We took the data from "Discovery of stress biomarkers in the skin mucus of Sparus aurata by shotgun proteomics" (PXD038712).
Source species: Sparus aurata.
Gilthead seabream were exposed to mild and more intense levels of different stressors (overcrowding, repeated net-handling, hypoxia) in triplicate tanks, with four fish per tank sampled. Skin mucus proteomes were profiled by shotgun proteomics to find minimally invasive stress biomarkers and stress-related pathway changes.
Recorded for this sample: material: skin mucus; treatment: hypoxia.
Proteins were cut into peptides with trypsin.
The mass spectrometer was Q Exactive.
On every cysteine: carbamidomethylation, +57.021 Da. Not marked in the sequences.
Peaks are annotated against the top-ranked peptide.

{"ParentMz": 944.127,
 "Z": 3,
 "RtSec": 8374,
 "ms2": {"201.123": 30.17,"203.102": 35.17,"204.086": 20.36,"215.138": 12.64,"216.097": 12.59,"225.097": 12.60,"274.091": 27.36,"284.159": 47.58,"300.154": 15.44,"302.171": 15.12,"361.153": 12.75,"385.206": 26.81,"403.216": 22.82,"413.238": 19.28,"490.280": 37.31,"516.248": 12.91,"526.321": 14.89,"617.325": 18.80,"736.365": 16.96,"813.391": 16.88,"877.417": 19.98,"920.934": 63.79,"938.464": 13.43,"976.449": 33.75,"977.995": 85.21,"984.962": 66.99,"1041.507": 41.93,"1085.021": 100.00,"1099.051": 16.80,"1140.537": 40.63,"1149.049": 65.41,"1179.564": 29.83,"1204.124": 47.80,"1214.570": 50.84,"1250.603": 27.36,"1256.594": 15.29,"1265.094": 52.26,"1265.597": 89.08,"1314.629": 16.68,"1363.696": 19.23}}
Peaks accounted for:
* 490.280 = y4
* 617.325 = y10^2
* 813.391 = y13^2 +YND
* 877.417 = y14^2 +Q
* 920.934 = y15^2 +S
* 984.962 = y16^2 +Q
* 1041.507 = y17^2 +I
* 1085.021 = y18^2 +S
* 1149.049 = y19^2 +Q
* 1214.570 = y20^2 +M
* 1265.094 = y21^2 +T
* 1314.629 = y22^2 +V
* 203.102 = b2 +TT
* 302.171 = b3 +V
* 403.216 = b4 +T
* 976.449 = y16-NH3^2
* 1140.537 = y19-NH3^2
* 284.159 = b3-H2O
* 385.206 = b4-H2O
* 516.248 = b5-H2O
* 201.123 = internal-TV
* 216.097 = internal-QS
* 300.154 = internal-DAL
* 361.153 = internal-TMQ
* 1265.597 = y21^2+i
Sequences that fit: {"TTVTMQSIQSQYNDIVMERDALMR": "99%"}
Matched intensity: 71%; Bond coverage: 12 of 23; Protein match: Desmoplakin b (LOC115591463, A0A671W225); Position in protein: 1290-1313; Measured neutral mass: 2829.359 Da; Order not fixed by the main ion series: Y12-D14, I15-D20, A21-R24